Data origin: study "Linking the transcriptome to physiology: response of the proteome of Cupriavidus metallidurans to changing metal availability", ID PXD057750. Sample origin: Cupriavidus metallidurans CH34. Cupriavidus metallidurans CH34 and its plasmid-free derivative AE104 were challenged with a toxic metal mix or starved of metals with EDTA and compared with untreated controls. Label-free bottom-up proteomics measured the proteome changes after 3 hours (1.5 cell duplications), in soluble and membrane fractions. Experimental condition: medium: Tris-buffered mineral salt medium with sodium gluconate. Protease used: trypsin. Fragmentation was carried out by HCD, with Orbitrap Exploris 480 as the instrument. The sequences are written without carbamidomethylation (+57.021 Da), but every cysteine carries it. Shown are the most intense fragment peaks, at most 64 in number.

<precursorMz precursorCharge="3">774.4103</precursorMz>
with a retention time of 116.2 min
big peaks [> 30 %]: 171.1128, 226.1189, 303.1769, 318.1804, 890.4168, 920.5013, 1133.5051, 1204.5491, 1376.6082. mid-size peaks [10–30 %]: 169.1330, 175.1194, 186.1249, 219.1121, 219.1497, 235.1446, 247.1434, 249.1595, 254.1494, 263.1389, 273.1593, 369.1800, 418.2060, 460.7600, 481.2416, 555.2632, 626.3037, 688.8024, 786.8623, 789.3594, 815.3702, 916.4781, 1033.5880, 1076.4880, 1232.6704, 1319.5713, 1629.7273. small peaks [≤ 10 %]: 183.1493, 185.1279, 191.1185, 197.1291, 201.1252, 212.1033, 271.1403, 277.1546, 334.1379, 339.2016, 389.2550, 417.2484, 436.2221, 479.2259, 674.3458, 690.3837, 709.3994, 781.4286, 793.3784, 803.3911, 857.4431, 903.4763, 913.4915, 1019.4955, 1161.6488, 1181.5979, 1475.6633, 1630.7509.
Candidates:
#1 VGNPQLAFDFAQIPNHGVGLAR [90%]
PTMs: none | Calculated monoisotopic mass: 2320.2076 Da | Error: +0.6 ppm | Share of listed intensity explained: 22% | Bond coverage: 9 of 21 | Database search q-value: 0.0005 | Protein: Phosphoenolpyruvate synthase (pps, Q1LNE0) | Protein's organism: Cupriavidus metallidurans | Measured neutral mass: 2320.209 Da | Order not shown by the fragments: V1-N3, P4-Q5, L6-D9, P14-N15, H16-A21
Ions assigned: y1 = 175.1194, b3 = 271.1403, int. AFD = 334.1379, int. PQL = 339.2016, y9^2 = 460.7600, b5-17 = 479.2259, y13^2 = 690.3837, y7 = 709.3994, y9-17 = 903.4763, y17^2 = 913.4915, y9 = 920.5013, y10 = 1033.5880, y11 = 1161.6488, y12 = 1232.6704